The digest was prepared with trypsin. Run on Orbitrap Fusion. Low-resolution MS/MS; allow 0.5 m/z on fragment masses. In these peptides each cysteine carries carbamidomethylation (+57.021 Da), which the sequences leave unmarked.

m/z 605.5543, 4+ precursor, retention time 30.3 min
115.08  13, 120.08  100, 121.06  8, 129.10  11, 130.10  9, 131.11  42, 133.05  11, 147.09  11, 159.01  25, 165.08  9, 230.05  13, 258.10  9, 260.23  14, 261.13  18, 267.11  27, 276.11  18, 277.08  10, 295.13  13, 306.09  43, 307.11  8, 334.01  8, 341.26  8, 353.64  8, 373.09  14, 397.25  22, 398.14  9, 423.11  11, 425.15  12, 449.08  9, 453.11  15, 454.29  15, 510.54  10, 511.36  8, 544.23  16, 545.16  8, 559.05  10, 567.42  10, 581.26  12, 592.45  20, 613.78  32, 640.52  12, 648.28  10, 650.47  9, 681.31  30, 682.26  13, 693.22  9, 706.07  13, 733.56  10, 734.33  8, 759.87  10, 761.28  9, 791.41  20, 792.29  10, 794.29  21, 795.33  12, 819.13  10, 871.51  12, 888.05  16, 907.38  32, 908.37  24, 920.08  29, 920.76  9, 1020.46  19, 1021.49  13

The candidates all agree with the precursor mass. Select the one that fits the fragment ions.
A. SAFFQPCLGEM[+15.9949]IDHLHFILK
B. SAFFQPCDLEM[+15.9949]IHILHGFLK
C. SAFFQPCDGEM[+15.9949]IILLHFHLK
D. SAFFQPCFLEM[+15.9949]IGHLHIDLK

Option C. Count the b and y ions that match: 18 for A, 13 for B, 25 for C and 13 for D.

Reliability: near certain
Fragment ions: [(120.08, "immonium F"), (129.10, "y1-H2O"), (131.11, "a2"), (147.09, "y1"), (159.01, "b2"), (260.23, "y2"), (306.09, "b3"), (341.26, "y5 2+"), (397.25, "y3"), (453.11, "b4"), (544.23, "y4"), (567.42, "y9 2+"), (581.26, "b5"), (613.78, "y15 3+"), (681.31, "y5"), (682.26, "y5 isotope"), (791.41, "y13 2+"), (794.29, "y6"), (795.33, "y6 isotope"), (871.51, "y14 2+"), (907.38, "y7"), (920.08, "y15 2+"), (1020.46, "y8"), (1021.49, "y8 isotope")]